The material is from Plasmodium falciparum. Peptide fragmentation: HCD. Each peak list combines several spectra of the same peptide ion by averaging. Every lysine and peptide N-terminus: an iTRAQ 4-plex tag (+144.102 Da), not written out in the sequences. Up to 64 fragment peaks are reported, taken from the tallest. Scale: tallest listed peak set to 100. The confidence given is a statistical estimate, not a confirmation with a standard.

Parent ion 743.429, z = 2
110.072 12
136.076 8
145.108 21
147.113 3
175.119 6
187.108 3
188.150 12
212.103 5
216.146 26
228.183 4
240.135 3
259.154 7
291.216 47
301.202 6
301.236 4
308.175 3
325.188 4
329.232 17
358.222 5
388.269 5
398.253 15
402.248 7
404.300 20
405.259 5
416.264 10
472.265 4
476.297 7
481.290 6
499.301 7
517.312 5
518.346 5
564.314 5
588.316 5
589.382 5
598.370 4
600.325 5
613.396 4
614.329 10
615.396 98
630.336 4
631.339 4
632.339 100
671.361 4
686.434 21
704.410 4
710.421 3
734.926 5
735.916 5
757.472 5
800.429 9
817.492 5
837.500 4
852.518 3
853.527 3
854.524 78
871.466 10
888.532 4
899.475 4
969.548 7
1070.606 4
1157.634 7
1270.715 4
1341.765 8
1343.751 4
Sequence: ALSTDPAAPNLK (very strong)
Modifications: only the fixed ones | Formula: C60[13C]6H112N16[15N]2O20 | Intensity explained: 78% | Bonds covered: 11 of 11 | Order not fixed by the main ion series: none
Interpreted peaks: y1 +K at 291.216; y2 +L at 404.300; y3 +N at 518.346; y4 +P at 615.396; y5 +A at 686.434; y6 +A at 757.472; y7 +P at 854.524; y8 +D at 969.548; y9 +T at 1070.606; y10 +S at 1157.634; y11 +L at 1270.715; b1 +A at 216.146; b2 +L at 329.232; b3 +S at 416.264; b4 +T at 517.312; b5 +D at 632.339; b7 +PA at 800.429; b8 +A at 871.466; y4-17 at 598.370; y7-17 at 837.500; b3-18 at 398.253; b4-18 at 499.301; b5-18 at 614.329; a1 at 188.150; a2 at 301.236; a3 at 388.269; PN internal at 212.103; PAA internal at 240.135; PNL internal at 325.188; PAAPNL internal at 564.314; tag ion at 145.108